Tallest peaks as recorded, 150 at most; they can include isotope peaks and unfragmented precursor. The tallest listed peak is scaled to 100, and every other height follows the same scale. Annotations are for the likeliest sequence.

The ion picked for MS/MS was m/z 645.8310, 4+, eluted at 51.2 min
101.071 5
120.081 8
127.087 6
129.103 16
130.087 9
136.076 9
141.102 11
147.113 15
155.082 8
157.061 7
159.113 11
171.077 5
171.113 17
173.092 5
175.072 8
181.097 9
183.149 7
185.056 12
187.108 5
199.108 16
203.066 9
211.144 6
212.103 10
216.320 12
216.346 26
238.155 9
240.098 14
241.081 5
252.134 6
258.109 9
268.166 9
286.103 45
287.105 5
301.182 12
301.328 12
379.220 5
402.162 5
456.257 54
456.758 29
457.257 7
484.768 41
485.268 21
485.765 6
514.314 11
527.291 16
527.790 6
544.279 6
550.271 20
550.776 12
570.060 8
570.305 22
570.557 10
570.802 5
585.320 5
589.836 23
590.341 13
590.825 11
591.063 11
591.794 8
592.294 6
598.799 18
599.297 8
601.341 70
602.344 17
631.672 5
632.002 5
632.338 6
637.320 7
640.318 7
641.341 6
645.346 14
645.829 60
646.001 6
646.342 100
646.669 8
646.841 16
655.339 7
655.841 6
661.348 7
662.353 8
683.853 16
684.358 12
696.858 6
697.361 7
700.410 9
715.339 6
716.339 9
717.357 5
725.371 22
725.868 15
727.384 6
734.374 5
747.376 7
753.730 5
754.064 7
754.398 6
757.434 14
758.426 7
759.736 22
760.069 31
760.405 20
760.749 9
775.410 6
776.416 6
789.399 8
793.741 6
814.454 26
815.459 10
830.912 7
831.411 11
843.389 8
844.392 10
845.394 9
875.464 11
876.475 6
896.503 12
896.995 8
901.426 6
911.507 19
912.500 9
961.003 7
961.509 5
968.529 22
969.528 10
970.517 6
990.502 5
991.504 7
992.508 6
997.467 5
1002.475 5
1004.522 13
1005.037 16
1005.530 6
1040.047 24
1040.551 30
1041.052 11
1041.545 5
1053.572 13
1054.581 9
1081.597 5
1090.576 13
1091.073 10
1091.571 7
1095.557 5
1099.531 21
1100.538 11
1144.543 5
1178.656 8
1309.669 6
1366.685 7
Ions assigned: y1 +K 147.113, y5 514.314, y6 +S 601.341, y7 +V 700.410, y8 +G 757.434, y8 2+ 379.220, y9 +G 814.454, y10 +P 911.507, y10 2+ 456.257, y11 +G 968.529, y11 2+ 484.768, y13 +PL 1178.656, y13 2+ 589.836, y18 2+ 896.503, y21 2+ +ASE 1040.047, y22 2+ +T 1090.576, y22 3+ 727.384, y23 3+ +P 759.736, b2 +DS 203.066, y1-H2O 129.103, y1-NH3 130.087, y2-NH3 187.108, b2-H2O 185.056, b3-H2O 286.103, a2 175.072, parent 4+ 645.829, int GP-CO 127.087, int GP 155.082, int LG 171.113, int TA 173.092, int TP-H2O 181.097, int PL-CO 183.149, int TP 199.108, int PL 211.144, int GPG 212.103, int PLG 268.166, int QRLE 527.291, Q immonium 101.071, b3-H2O M+1 287.105, y10 2+ M+1 456.758, y10 2+ M+2 457.257, y11 2+ M+1 485.268, y13 2+ M+1 590.341, y6 M+1 602.344, y23 3+ M+1 760.069, y23 3+ M+2 760.405, y9 M+1 815.459, y11 M+1 969.528, y21 2+ M+1 1040.551, y21 2+ M+2 1041.052, y21 2+ M+3 1041.545, y22 2+ M+1 1091.073, y22 2+ M+2 1091.571
Suggested sequence: DSTPTASESQRLEPLGPGGVSGRPGK (99%)
PTMs: none
Chemical formula: C107H178N34O40
Calculated monoisotopic mass: 2579.2940 Da
Precursor mass error: +0.4 ppm
Share of listed intensity explained: 49%
Bond coverage: 14 of 25
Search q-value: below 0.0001
Neutral mass: 2579.295 Da
Residues whose order the peaks leave open: D1-S2, A6-E8, S9-E13, P14-L15, G22-G25

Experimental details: Sample from Mus musculus. Conditions of this sample: strain: C57BL/10J; extract: SDS lysate, MED FASP LysC and trypsin digest. The sample was digested using trypsin. The peptide ions were fragmented by HCD; the mass spectrometer was Q Exactive HF.